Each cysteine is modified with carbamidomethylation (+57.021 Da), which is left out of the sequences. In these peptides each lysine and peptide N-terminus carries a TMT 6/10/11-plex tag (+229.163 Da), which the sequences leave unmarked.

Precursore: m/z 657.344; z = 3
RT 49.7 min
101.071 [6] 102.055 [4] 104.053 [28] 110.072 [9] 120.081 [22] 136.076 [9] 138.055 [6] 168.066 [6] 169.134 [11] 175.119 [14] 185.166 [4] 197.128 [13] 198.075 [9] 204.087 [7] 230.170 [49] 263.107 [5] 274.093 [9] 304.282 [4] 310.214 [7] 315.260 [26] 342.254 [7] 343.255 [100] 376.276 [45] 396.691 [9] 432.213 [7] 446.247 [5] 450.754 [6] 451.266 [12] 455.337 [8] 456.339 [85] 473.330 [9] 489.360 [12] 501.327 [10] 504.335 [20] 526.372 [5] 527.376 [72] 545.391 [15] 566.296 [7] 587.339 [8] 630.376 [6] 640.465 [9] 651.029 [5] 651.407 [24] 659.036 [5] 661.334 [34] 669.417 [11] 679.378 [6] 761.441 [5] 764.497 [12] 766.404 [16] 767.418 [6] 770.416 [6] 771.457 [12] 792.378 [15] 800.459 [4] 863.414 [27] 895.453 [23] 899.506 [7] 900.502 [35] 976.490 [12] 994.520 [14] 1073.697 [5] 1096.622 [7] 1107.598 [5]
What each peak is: 175.12 is y1, 451.27 is y3, 566.30 is y4, 679.38 is y5, 766.40 is y6, 895.45 is y7, 994.52 is y8, 1107.60 is y9, 446.25 is b2, 661.33 is b4, 792.38 is b5, 863.41 is b6, 976.49 is b7, 101.07 is Q immonium, 102.06 is E immonium, 104.05 is M immonium, 136.08 is Y immonium, 230.17 is whole tag
Top hit: TDSQMALVESLDYLR
ID confidence: very high
Modifications: only the fixed ones; Elemental formula: C82[13C]4H141N20[15N]O29S; Calculated monoisotopic mass: 1969.0029 Da; Explained intensity: 29%; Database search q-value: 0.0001; Source protein: Midasin (Mdn1, A0A0G2K9L9); Residues: 4445-4459; Observed mass: 1969.010 Da; Order taken from the database: T1-D2, S3-Q4, Y13-L14

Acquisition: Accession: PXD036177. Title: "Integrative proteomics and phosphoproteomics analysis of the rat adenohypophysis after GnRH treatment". organism=Rattus norvegicus. The sample: material: adenohypophysis; multiplexed conditions: negative control and GnRH (gonadorelin) treated. The digesting enzyme was trypsin. MS2 spectra: HCD, acquired on Q Exactive HF.